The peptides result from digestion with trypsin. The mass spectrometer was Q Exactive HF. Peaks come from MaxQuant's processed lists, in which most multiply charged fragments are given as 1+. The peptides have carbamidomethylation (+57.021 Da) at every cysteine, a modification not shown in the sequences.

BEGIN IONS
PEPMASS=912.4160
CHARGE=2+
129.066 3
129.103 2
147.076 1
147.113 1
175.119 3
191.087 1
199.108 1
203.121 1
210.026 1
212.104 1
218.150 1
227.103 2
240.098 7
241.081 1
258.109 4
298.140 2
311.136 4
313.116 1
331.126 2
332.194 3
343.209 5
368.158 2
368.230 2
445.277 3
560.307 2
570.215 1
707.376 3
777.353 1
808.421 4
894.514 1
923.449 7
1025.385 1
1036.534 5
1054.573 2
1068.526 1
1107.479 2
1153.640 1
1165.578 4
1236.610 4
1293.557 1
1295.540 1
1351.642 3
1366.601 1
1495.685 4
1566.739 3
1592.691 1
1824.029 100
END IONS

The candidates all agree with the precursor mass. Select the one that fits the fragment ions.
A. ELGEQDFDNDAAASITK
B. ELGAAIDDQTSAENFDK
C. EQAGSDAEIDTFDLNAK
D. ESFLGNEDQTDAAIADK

The answer is C, EQAGSDAEIDTFDLNAK. b and y ion matches: 1 for A, 1 for B, 15 for C and 2 for D.

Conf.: firm
Matched peaks:
* 240.098 = b2-H2O
* 923.449 = y8
* 1036.534 = y9
* 311.136 = b3-H2O
* 1165.578 = y10
* 258.109 = b2
* 808.421 = y7
* 1236.610 = y11
* 1495.685 = y14
* 1566.739 = y15
* 1351.642 = y12
* 445.277 = y4
* 332.194 = y3
* 707.376 = y6
* 560.307 = y5
* 331.126 = internal-AGSD
* 368.158 = b4-H2O
* 129.103 = y1-H2O
* 147.113 = y1
* 218.150 = y2
* 570.215 = b6-H2O
* 241.081 = b2-NH3